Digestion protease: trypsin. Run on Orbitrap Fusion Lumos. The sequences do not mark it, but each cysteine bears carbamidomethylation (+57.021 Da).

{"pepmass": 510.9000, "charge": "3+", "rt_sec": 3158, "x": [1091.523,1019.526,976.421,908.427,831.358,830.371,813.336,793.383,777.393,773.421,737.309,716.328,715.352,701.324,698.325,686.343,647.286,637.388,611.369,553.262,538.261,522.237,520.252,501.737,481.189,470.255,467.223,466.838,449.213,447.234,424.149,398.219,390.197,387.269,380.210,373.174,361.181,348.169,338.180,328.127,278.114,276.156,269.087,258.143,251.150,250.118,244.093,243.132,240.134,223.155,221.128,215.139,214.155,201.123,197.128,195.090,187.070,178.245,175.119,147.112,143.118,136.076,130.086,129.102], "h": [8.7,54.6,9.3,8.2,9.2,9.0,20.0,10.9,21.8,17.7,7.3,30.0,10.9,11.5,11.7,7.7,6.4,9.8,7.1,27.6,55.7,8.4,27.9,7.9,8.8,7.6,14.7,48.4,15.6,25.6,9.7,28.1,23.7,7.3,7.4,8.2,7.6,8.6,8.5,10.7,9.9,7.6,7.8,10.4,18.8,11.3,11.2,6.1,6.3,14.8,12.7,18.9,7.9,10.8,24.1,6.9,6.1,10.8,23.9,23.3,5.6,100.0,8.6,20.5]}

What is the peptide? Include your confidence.
HIDTAYNYYNEK
Conf.: 99%

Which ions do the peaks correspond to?
y1 (147.112); y2 (276.156); y3 (390.197); y4 (553.262); y5 (716.328); y6 (830.371); b2 (251.150); b4 (467.223); b5 (538.261); b6 (701.324); y1-H2O (129.102); y1-NH3 (130.086); y2-H2O (258.143); y3-NH3 (373.174); y6-NH3 (813.336); b3-H2O (348.169); b4-H2O (449.213); b5-H2O (520.252); a2 (223.155); a3 (338.180); internal NE (244.093); internal YN-CO (250.118); internal YN (278.114); Imm-Y (136.076)

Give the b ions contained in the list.
b2, b4, b5 and b6.

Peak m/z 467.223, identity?
m/z 467.223 represents b4, namely the first 4 residues (HIDT), charge 1+.